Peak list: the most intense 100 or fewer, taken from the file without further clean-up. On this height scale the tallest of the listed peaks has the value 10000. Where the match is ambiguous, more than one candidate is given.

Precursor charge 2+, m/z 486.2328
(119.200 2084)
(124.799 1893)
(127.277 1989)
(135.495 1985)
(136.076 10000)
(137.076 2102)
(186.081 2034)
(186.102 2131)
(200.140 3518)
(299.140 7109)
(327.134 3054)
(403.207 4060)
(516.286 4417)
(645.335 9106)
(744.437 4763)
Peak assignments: 136.076: imm Y; 299.140: a2+; 327.134: b2+; 403.207: y4+; 516.286: y5+; 645.335: y6+
Peptide: YYEIGNGR (90%)
Formula: C43H62N12O14 | Error: +0.2 ppm | Explained intensity: 63% | Bonds covered: 3 of 7 | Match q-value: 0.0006 | Protein: MBL fold metallo-hydrolase (CPZ25_019220, A0A4V1GMI0) | Location: 213-220 | Taxon: Eubacterium maltosivorans | Order taken from the database: G5-R8

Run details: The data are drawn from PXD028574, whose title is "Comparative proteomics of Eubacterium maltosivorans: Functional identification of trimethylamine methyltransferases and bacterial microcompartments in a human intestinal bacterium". Sample origin: Eubacterium maltosivorans. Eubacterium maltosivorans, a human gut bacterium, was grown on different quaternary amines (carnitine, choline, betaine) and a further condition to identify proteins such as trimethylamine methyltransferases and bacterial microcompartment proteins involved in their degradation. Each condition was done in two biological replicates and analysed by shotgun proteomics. Sample conditions: material: cells; medium: basal medium with 2.5 g/L peptone and 2.5 g/L yeast extract; time: late exponential phase. The proteins were cleaved with trypsin. The instrument was Orbitrap Exploris 480, and the fragmentation method was HCD.